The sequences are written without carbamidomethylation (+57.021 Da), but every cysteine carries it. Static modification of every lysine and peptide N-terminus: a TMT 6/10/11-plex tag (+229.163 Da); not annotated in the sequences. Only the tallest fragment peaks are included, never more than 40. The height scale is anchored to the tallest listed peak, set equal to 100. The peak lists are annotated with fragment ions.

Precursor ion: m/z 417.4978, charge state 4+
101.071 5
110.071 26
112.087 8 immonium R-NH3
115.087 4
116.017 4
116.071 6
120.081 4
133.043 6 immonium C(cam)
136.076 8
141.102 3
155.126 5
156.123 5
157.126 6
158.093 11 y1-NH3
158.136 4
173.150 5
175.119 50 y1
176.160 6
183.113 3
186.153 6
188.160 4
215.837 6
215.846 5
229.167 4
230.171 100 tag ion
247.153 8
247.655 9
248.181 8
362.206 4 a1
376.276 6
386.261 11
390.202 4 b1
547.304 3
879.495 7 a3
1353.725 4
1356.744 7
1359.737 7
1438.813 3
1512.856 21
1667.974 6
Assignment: CCKLKDR, probable
Molecular formula: C62[13C]12H130N17[15N]3O18S2
Bonds covered: 2 of 6
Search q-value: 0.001
Taxon: Homo sapiens
Neutral mass: 1665.962 Da
Residues whose order the peaks leave open: C2-D6

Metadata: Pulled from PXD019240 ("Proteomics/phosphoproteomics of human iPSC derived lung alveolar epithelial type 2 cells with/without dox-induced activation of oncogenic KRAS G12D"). Taxon: Homo sapiens. Sample details: strain: iPSC line with NKX2-1 GFP and SFTPC tdTomato reporters; material: iPSC-derived alveolar epithelial type 2 cells; genotype: doxycycline-inducible KRAS G12D in AAVS1; extract: whole proteome; tmt mix: doxycycline vs vehicle. Enzymatic digestion was performed using trypsin. Acquisition instrument: Q Exactive HF-X. These are deconvoluted peaks, so an ion of higher charge, the precursor included, can appear at its 1+ m/z.